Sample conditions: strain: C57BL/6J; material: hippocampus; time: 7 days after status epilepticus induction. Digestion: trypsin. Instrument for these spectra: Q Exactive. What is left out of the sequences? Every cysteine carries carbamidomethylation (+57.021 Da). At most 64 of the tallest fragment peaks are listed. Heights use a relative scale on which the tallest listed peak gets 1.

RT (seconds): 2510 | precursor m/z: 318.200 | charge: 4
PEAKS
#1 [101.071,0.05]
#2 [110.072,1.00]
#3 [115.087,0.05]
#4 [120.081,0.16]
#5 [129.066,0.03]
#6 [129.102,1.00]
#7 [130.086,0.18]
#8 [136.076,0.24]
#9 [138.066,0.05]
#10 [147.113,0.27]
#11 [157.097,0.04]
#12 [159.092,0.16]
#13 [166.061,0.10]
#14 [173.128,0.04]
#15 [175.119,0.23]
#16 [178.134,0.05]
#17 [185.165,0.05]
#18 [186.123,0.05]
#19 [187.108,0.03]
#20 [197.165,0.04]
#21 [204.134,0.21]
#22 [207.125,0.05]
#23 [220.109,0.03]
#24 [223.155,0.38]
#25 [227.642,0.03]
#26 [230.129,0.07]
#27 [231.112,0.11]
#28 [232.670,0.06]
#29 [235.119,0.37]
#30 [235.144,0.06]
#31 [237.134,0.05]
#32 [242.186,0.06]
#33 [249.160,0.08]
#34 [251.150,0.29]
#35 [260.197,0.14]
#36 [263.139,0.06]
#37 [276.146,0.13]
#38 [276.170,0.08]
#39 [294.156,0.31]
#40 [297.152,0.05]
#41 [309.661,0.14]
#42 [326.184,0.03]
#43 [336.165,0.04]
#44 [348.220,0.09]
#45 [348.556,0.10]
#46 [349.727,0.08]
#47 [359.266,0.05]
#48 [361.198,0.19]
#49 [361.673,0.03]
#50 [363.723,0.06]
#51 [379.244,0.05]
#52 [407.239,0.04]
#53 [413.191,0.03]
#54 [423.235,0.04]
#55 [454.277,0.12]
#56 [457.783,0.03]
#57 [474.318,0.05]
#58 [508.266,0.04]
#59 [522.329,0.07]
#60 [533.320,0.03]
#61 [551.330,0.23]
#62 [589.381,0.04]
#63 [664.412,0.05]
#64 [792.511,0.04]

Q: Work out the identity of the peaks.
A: 110.072 imm(H); 129.102 y1-H2O; 294.156 internal GVH; 147.113 y1; 551.330 y5; 204.134 y2; 130.086 y1-NH3; 454.277 y4; 348.556 y9 3+ 13C; 348.220 y9 3+; 276.170 y5 2+; 186.123 y2-H2O; 664.412 y6; 101.071 a2; 379.244 internal HIK; 407.239 internal GVHI; 792.511 y7; 129.066 b2; 227.642 y4 2+; 187.108 y2-NH3

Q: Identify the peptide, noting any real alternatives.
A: AGVHIKLPHLGK (very strong)

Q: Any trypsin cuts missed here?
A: Uncut after K6; total 1.

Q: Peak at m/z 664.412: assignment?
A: The annotation at m/z 664.412 is y6, which stands for the last 6 residues (LPHLGK), charge 1+.